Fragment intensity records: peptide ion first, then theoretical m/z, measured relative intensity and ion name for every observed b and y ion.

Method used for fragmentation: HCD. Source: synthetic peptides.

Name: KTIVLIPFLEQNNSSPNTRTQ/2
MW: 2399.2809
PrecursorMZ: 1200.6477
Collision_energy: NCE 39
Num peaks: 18
147.076 9 y1
230.150 37 b2
248.124 5 y2
343.234 50 b3
404.225 11 y3
442.302 42 b4
505.273 14 y4
555.386 100 b5
668.471 26 b6
716.369 51 y6
803.401 21 y7
890.433 19 y8
1004.476 13 y9
1118.518 16 y10
1246.577 21 y11
1375.620 7 y12
1488.704 4 y13
1732.825 16 y15

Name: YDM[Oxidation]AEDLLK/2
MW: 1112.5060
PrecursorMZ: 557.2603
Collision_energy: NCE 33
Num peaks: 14
147.113 81 y1
260.197 47 y2
279.098 63 b2
373.281 31 y3
418.215 19 y7++
426.133 21 b3
475.729 11 y8++
488.308 24 y4
497.170 5 b4
617.350 42 y5
688.388 93 y6
741.240 8 b6
835.423 63 y7
950.450 100 y8

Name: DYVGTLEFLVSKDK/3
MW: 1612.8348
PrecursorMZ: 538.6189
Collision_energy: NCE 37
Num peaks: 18
147.113 24 y1
262.140 33 y2
279.098 90 b2
378.166 7 b3
390.235 17 y3
418.747 2 y7++
477.267 100 y4
483.269 2 y8++
539.811 14 y9++
576.335 74 y5
590.335 8 y10++
618.845 21 y11++
668.380 10 y12++
689.419 56 y6
836.488 89 y7
965.530 71 y8
1078.614 20 y9
1236.683 10 y11

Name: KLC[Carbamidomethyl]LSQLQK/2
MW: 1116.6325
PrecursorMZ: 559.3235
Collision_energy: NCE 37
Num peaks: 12
147.113 64 y1
242.186 24 b2
275.171 32 y2
388.255 32 y3
402.217 8 b3
515.301 10 b4
516.314 6 y4
603.346 46 y5
730.392 50 b6
843.476 31 b7
876.461 100 y7
989.545 50 y8